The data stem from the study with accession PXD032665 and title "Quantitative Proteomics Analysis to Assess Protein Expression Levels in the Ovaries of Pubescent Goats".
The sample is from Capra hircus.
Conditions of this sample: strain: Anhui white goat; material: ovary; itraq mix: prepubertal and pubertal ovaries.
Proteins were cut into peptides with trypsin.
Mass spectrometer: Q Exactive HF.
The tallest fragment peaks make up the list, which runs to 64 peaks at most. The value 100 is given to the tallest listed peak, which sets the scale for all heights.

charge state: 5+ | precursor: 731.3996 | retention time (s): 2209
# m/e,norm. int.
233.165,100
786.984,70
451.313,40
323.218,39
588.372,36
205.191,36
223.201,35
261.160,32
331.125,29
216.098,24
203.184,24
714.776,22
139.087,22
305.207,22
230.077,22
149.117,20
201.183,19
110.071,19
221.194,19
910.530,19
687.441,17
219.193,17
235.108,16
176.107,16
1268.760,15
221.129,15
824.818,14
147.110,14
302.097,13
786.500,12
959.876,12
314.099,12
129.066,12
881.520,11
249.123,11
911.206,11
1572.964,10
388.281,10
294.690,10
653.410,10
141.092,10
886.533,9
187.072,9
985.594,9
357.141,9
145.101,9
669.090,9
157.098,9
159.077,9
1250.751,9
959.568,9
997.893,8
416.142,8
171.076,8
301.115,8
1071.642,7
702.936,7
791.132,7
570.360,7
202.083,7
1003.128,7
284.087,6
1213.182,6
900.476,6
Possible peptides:
1. [iTRAQ8plex]-IFTNDADFSGITNDHK[iTRAQ8plex]PAVSQVVHK[iTRAQ8plex] (highly likely)
Formula: C142[13C]21H258N43[15N]3O48 | Calculated mass: 3651.9777 Da | Precursor mass error: -4.4 ppm | Matched intensity: 18% | Order taken from the database: I1-F8, S9-K16, P17-Q21
Fragment assignments: 451.313 is y1 | 588.372 is y2 | 294.690 is y2++ | 687.441 is y3 | 786.500 is y4 | 1268.760 is y9 | 1213.182 is y17++ | 570.360 is y2-H2O | 1250.751 is y9-H2O | 110.071 is imm H | 305.207 is tag ion